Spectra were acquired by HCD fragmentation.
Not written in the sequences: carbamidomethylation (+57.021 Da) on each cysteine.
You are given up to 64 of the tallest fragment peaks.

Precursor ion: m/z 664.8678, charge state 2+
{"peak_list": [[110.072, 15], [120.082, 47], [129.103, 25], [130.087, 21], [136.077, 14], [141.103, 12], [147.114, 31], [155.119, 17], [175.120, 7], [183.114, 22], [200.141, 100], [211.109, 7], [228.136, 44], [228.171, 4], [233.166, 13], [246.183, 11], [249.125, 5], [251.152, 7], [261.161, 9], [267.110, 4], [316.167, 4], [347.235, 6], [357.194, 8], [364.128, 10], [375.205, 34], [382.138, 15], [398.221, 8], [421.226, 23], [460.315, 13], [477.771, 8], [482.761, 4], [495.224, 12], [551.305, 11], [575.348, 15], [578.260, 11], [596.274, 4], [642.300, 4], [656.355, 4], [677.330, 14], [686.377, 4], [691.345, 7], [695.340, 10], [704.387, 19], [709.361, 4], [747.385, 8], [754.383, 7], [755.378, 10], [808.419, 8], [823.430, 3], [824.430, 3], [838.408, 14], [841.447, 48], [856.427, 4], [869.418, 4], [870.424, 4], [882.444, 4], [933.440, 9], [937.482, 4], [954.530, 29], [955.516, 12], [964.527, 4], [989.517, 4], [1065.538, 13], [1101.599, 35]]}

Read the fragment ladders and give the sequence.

Precursor m/z = 664.8678, charge = 2+, neutral mass = 1327.721 Da.

y series, reading in from the C-terminus, initial value water plus a proton (19.018):
y1 147.114: +128.096 = K
y2 246.183: +99.069 = V
y3 347.235: +101.052 = T
y4 460.315: +113.080 = L/I
y5 575.348: +115.033 = D
y6 704.387: +129.039 = E
y7 841.447: +137.060 = H
y8 954.530: +113.083 = L/I
y9 1101.599: +147.069 = F
Delta mass, final y ion to intact peptide (MH+): 227.13 = a gap that fits A + R, or L/I + N, or Q + V (order open)

In the b series, reading runs from the N-terminus and begins at a proton (1.007):
b2 228.136: +227.129 = a gap that fits A + R, or L/I + N, or Q + V (order open)
b3 375.205: +147.069 = F
b? 869.418: +494.213 = a gap, not read here

Sequence with mass gaps: <gap 227.129>FLHEDLTVK. Leu and Ile weigh the same, so both are written L.

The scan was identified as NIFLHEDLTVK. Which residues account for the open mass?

Gap 227.129 -> NI (227.127)
Total: 1327.714 Da calculated, 1327.721 Da from the precursor.

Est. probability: 99%
Peaks accounted for:
110.07 immonium H
120.08 immonium F
129.10 y1-H2O
130.09 y1-NH3
147.11 y1
200.14 a2
211.11 b2-NH3
228.14 b2
228.17 y2-H2O
233.17 int(IF-CO)
246.18 y2
251.15 int(LH)
261.16 int(IF)
267.11 int(HE)
347.24 y3
357.19 b3-H2O
364.13 int(HED-H2O)
375.21 b3
382.14 int(HED)
398.22 int(FLH)
421.23 y7 2+
460.32 y4
477.77 y8 2+
495.22 int(LHED)
551.31 y9 2+
575.35 y5
656.36 p-NH3 2+
686.38 y6-H2O
704.39 y6
823.43 y7-H2O
824.43 y7-H2O isotope
841.45 y7
869.42 b7
870.42 b7 isotope
954.53 y8
1065.54 b9-H2O
1101.60 y9